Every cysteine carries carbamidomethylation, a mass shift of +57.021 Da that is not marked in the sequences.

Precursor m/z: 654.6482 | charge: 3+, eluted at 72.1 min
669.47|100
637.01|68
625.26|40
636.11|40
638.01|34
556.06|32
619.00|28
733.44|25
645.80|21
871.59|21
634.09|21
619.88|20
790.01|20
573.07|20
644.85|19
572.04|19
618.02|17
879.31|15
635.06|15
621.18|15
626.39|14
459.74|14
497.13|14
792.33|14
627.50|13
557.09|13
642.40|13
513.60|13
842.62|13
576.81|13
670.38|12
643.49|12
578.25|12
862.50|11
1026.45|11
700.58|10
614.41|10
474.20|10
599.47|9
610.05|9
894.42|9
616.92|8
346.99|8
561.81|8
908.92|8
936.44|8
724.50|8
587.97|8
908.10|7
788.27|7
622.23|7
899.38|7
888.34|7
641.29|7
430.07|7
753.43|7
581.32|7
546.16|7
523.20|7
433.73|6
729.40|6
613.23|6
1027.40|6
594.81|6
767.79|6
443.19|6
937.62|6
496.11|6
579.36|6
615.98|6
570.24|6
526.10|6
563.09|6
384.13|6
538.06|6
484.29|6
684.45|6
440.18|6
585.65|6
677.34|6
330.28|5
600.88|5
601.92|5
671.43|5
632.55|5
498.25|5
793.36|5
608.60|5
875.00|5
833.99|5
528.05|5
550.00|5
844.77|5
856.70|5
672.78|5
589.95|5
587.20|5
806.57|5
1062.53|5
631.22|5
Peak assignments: [(578.25, "y(5)"), (677.34, "y(6) +V"), (792.33, "y(7) +D"), (879.31, "y(8) +S"), (1026.45, "y(9) +F"), (513.60, "y(9) 2+"), (621.18, "y(11) 2+ +TI"), (669.47, "y(12) 2+ +P"), (733.44, "y(13) 2+ +Q"), (790.01, "y(14) 2+ +I"), (871.59, "y(15) 2+ +Y"), (384.13, "b(3) +GYY"), (497.13, "b(4) +I"), (625.26, "b(5) +Q"), (936.44, "b(8) +PTI"), (459.74, "b(8)-H2O 2+"), (576.81, "b(10)-H2O 2+"), (498.25, "b(4) 13C"), (579.36, "y(5) 13C"), (626.39, "b(5) 13C"), (793.36, "y(7) 13C"), (1027.40, "y(9) 13C")]
Top candidate: GYYIQPTIFSDVQDGMK - almost certain
Monoisotopic mass: 1960.9241 Da
Matched intensity: 32%
Bonds covered: 10 of 16
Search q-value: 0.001
Measured neutral mass: 1960.923 Da
Residues the ladder does not order: G1-Y2, T7-I8, Q13-K17

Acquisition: Digestion was done with trypsin. Fragmentation technique: CID. Fragments were measured at unit resolution, so match them within 0.5 m/z.